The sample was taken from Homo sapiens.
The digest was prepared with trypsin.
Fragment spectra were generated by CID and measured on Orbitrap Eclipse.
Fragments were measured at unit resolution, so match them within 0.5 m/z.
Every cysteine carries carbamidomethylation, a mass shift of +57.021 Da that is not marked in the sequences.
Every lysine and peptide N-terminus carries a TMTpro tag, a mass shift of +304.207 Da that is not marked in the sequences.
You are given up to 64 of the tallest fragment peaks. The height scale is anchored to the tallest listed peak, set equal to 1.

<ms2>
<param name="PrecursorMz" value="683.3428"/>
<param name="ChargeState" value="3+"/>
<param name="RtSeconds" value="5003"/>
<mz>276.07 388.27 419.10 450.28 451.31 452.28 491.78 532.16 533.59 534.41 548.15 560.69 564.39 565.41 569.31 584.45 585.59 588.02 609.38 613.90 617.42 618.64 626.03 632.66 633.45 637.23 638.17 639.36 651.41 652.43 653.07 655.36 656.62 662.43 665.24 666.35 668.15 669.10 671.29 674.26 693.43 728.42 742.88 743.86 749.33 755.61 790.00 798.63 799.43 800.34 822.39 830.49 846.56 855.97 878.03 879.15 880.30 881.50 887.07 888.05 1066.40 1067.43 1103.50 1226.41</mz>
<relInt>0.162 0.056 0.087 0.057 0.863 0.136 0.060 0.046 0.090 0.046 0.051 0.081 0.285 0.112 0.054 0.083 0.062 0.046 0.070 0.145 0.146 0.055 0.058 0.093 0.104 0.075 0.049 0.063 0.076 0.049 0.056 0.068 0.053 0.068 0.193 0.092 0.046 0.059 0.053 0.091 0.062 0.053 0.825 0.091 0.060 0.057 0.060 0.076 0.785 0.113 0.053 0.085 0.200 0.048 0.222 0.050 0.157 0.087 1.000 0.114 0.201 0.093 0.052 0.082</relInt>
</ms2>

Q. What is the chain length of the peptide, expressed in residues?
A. Residues: 10.

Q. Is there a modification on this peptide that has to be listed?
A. Negative.

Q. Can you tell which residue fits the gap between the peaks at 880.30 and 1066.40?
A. The difference is 186.10, which corresponds to tryptophan (W), residue mass 186.08.

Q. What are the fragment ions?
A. 451.31: y1+; 564.39: y2+; 693.43: y3+; 822.39: y4+; 491.78: y5++; 749.33: b3+; 880.30: b4+; 1066.40: b5+; 533.59: b5++; 1226.41: b6+; 613.90: b6++; 742.88: b8++; 799.43: b9++; 452.28: y1+ isotope; 565.41: y2+ isotope; 881.50: b4+ isotope; 1067.43: b5+ isotope

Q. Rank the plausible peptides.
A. EWEMWCEELK (very strong)

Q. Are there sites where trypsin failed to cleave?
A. The peptide contains none.